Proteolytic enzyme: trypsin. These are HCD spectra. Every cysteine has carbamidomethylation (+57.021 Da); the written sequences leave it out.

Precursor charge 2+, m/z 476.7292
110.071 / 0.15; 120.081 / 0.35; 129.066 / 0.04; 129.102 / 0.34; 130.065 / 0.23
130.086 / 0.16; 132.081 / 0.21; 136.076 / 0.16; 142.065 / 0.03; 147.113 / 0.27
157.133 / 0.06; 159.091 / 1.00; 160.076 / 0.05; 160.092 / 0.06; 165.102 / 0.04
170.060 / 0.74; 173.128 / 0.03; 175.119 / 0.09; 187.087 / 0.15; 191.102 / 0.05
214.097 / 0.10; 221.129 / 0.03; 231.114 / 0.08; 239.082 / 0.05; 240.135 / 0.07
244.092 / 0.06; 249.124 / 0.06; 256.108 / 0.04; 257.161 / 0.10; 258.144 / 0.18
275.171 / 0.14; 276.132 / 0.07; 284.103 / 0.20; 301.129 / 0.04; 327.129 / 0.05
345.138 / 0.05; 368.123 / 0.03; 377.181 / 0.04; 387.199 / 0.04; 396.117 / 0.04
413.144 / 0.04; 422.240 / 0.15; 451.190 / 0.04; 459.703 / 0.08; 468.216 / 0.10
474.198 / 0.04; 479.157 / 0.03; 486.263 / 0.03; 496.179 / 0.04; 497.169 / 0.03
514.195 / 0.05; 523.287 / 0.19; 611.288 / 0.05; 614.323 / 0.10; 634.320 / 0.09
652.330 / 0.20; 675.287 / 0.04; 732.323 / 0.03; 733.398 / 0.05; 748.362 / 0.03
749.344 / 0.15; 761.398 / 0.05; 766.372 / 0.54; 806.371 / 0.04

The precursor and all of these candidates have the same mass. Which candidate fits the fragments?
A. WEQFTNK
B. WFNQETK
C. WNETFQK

C (WNETFQK). Matched fragment ions of the b and y series: 2 for A, 2 for B and 7 for C.

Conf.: confident, 99%
What each peak is:
120.081  immonium F
129.102  y1-H2O
130.086  y1-NH3
147.113  y1
159.091  immonium W
221.129  int. TF-CO
231.114  int. TF-H2O
244.092  int. NE
249.124  int. TF
257.161  y2-H2O
258.144  y2-NH3
275.171  y2
276.132  int. FQ
284.103  b2-NH3
301.129  b2
327.129  int. NET-H2O
345.138  int. NET
377.181  int. TFQ
413.144  b3-NH3
422.240  y3
468.216  p-NH3++
514.195  b4-NH3
523.287  y4
634.320  y5-H2O
652.330  y5
748.362  y6-H2O
749.344  y6-NH3
766.372  y6